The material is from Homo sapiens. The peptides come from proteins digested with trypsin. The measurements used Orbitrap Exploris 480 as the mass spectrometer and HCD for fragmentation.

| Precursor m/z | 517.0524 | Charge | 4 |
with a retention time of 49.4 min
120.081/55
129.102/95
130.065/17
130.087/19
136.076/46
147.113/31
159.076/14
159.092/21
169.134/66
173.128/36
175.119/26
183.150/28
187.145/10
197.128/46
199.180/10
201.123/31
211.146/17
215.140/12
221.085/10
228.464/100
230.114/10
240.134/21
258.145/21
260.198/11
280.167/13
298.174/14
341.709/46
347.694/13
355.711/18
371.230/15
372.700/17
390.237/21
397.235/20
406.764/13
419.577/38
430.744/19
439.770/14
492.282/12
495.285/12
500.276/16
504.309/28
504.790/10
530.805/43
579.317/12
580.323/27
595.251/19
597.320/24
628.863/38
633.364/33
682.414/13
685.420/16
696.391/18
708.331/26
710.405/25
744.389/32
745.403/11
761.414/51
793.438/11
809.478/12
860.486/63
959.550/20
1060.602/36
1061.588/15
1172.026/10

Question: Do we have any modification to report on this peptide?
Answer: No, none to report.

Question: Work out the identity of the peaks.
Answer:
mz,ion
147.113,y1 +K
504.309,y4 +TQK
633.364,y5 +E
761.414,y6 +Q
860.486,y7 +V
430.744,y7^2
959.550,y8 +V
1060.602,y9 +T
530.805,y9^2
628.863,y11^2 +PV
419.577,y11^3
492.282,y17^4
197.128,b2 +VP
696.391,b6
809.478,b7 +I
129.102,y1-H2O
130.087,y1-NH3
744.389,y6-NH3
372.700,y6-NH3^2
169.134,a2
280.167,internal PVT-H2O
298.174,internal PVT
371.230,internal LEK
597.320,internal PLEKE
710.405,internal PLEKEI

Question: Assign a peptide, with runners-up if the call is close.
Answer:
1. VPLEKEIPVTVVQETQKK [99%]